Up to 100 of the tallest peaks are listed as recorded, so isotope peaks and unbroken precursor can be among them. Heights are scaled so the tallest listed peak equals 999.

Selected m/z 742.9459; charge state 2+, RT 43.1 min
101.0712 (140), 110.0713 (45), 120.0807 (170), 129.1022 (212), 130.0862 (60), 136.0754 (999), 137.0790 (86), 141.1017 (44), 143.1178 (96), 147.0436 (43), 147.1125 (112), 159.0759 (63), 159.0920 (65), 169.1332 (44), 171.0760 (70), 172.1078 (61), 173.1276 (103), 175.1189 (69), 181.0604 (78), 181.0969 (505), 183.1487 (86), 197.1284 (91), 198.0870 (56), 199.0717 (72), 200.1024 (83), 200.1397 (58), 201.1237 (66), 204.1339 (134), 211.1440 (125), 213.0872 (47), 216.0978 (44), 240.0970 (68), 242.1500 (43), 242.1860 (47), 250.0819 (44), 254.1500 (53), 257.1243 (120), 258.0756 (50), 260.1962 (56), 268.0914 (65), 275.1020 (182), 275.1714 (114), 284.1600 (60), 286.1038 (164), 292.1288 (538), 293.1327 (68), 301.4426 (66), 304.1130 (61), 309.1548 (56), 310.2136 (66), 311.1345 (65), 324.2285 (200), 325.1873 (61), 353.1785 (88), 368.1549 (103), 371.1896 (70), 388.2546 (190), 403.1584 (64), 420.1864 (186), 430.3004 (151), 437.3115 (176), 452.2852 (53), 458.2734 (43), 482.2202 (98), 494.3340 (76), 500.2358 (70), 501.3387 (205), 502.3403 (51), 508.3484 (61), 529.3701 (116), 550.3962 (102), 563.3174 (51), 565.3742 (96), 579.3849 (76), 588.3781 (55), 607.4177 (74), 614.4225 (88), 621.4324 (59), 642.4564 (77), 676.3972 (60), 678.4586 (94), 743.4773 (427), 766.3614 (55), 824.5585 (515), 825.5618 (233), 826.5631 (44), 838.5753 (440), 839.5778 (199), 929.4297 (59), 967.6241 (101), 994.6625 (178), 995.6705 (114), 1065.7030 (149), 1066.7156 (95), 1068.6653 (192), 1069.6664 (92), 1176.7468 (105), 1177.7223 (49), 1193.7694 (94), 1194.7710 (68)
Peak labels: 136.0754 = imm. Y, 292.1288 = b2, 824.5585 = y8, 825.5618 = y8+i, 129.1022 = y1-H2O, 501.3387 = y5, 324.2285 = internal LPL, 388.2546 = y4, 420.1864 = b3, 275.1020 = b2-NH3, 994.6625 = y10, 437.3115 = internal LPLI, 1065.7030 = y11, 101.0712 = imm. Q, 204.1339 = y2, 257.1243 = internal QAG, 275.1714 = y3, 995.6705 = y10+i, 147.1125 = y1, 550.3962 = internal PLIIL, 1066.7156 = y11+i, 1193.7694 = y12, 614.4225 = y6, 137.0790 = imm. Y+i, 293.1327 = b2+i, 1194.7710 = y12+i, 403.1584 = b3-NH3, 130.0862 = y1-NH3, 621.4324 = internal PLIILA, 502.3403 = y5+i, 826.5631 = y8+2i, 242.1500 = internal AGL
Proposed sequence: YQQAGLPLIILAGK [99%]
Mods: none | Formula: C70H117N17O18 | Calculated monoisotopic mass: 1483.8762 Da | Cleavages seen: 10 of 13 | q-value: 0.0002 | Protein match: Cytoplasmic aconitate hydratase (ACO1, A0A9L0STE1) | Position in protein: 876-889
Likely co-fragmented peptide: ESSLTEPVIVGLLK (2+), giving 260.1962 = y2, 304.1130 = b3, 430.3004 = y4, 529.3701 = y5, 642.4564 = y6, 838.5753 = y8, 1068.6653 = y10

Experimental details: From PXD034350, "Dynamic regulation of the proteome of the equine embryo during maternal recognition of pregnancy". The sample originates from Equus caballus. The sample: material: embryo (conceptus). Protease for the digest: trypsin. Fragmentation: HCD; instrument: Q Exactive HF.